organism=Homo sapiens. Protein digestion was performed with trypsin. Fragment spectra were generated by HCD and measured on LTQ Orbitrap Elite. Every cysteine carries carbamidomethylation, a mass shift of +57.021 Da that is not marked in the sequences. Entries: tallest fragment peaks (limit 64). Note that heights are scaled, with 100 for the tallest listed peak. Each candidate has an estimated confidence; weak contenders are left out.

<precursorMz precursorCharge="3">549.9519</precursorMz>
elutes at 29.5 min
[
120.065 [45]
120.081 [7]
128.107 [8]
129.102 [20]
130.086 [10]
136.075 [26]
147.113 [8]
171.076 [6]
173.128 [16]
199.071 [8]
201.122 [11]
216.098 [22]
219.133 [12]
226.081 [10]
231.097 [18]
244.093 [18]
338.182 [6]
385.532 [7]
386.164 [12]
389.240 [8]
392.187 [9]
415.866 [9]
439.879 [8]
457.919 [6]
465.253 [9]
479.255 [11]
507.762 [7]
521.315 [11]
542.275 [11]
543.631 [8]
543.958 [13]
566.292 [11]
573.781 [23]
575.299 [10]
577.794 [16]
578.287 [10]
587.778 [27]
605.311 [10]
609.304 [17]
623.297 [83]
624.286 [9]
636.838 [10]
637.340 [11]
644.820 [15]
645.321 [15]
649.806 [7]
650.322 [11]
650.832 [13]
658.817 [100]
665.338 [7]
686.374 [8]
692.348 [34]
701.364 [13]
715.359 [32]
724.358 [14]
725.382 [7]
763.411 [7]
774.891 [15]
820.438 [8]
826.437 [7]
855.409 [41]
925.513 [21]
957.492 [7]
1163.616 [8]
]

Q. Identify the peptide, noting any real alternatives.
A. HRVQELGHGCAALVT
Estimated confidence: confident

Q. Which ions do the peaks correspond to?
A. 120.065 is y1 +T, 219.133 is y2 +V, 763.411 is b6, 820.438 is b7 +G, 957.492 is b8 +H, 479.255 is b8²⁺, 507.762 is b9²⁺ +G, 587.778 is b10²⁺ +C, 623.297 is b11²⁺ +A, 658.817 is b12²⁺ +A, 715.359 is b13²⁺ +L, 201.122 is y2-H2O, 649.806 is b12-H2O²⁺

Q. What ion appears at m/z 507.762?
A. At m/z 507.762: b9²⁺, corresponding to the first 9 residues (HRVQELGHG), charge 2+.

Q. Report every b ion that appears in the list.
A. b6, b7, b8, b9, b10, b11, b12 and b13.